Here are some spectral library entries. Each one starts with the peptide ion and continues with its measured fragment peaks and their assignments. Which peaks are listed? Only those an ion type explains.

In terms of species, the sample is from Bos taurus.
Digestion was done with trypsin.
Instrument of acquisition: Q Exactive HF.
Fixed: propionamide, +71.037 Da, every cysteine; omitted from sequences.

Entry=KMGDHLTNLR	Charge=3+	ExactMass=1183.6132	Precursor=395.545
# peak_mz	Int.	ion
84.081	100	imm(K-17)
86.097	68	imm(L/I)
104.053	7	imm(M)
110.071	22	imm(H)
158.093	3	y1-17
175.119	15	y1
253.092	3	int. DH
271.176	2	y2-17
276.615	5	b5-17^2
285.128	5	b5^2
288.202	5	y2
310.113	5	int. GDH
368.219	2	y6-18^2
377.222	18	y6^2
385.219	4	y3-17
389.868	9	p-17^3
402.245	14	y3
415.163	4	b4-17
432.191	3	b4
434.735	4	y7^2
441.154	5	int. MGDH
454.242	9	y8-18^2
463.245	15	y8^2
485.286	2	y4-18
503.293	58	y4
519.762	15	y9-18^2
528.766	36	y9^2
552.225	8	b5-17
569.249	12	b5
598.363	3	y5-18
616.377	24	y5
753.431	3	y6
Confidence: 99%